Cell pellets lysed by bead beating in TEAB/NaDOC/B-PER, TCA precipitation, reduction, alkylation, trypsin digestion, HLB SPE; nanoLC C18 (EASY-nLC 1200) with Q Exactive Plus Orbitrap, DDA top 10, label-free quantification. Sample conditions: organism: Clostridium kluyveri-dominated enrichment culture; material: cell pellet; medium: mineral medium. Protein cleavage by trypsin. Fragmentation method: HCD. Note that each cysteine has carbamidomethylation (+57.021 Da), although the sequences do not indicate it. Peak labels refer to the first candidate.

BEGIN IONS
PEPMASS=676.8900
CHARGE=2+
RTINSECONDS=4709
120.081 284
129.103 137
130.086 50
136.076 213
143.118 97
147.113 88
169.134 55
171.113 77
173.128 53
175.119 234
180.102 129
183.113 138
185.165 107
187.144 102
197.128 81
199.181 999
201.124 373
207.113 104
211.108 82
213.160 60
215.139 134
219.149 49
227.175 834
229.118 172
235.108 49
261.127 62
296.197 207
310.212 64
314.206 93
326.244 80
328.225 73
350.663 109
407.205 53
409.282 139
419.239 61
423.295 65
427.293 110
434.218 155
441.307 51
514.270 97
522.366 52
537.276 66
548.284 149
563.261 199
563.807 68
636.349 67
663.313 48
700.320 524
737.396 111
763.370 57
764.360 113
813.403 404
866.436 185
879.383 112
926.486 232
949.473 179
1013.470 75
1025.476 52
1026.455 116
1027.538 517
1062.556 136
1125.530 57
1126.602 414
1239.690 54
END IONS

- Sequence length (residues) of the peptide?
  Its length is 11 residues.

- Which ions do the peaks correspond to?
  175.119 y1, 434.218 y3, 563.261 y4, 700.320 y5, 350.663 y5++, 813.403 y6, 407.205 y6++, 926.486 y7, 1027.538 y8, 514.270 y8++, 1126.602 y9, 563.807 y9++, 1239.690 y10, 227.175 b2, 326.244 b3, 427.293 b4, 409.282 b4-H2O, 522.366 b5-H2O, 199.181 a2, 173.128 int(VT-CO), 183.113 int(VT-H2O), 185.165 int(LV-CO), 187.144 int(TL-CO), 197.128 int(TL-H2O), 201.124 int(VT), 213.160 int(LV), 215.139 int(TL), 296.197 int(LVT-H2O), 310.212 int(TLL-H2O), 314.206 int(LVT), 328.225 int(TLL)

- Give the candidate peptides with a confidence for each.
  ILVTLLHEMQR - confident

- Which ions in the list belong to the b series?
  b2, b3 and b4.

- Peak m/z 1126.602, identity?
  At m/z 1126.602 the ion is y9, which denotes the last 9 residues (VTLLHEMQR), charge 1+.

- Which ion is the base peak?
  The signal at m/z 199.181 is annotated a2: the first 2 residues (IL), charge 1+, minus CO.